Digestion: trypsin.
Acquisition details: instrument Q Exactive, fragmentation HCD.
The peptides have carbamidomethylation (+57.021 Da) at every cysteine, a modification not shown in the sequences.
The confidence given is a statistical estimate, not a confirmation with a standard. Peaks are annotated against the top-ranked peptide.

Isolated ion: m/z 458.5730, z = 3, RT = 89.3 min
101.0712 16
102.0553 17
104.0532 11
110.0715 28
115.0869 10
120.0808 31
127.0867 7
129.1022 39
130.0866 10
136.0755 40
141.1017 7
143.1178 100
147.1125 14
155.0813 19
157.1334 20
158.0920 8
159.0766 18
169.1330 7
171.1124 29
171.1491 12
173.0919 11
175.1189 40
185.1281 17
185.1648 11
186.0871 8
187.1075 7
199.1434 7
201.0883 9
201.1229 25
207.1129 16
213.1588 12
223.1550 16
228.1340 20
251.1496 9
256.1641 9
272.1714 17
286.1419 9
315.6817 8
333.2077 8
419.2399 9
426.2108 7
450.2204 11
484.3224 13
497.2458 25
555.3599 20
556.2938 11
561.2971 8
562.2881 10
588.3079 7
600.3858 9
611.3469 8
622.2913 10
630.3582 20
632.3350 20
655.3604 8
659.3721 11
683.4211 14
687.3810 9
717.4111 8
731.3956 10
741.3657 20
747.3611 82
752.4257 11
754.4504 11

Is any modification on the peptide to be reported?
No, there is none to report.

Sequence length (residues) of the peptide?
12 amino acid residues.

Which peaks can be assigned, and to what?
y1 +R: 175.1189
y2 +P: 272.1714
y3 +F: 419.2399
y4 +H: 556.2938
y5 +V: 655.3604
y6 +P: 752.4257
y10²⁺: 562.2881
b2 +HI: 251.1496
b6: 622.2913
y1-NH3: 158.0920
a2: 223.1550
imm. Q: 101.0712
imm. E: 102.0553
imm. H: 110.0715
imm. F: 120.0808

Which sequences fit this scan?
1. HIGGQEPVHFPR (99%)

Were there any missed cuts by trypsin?
No missed cleavages.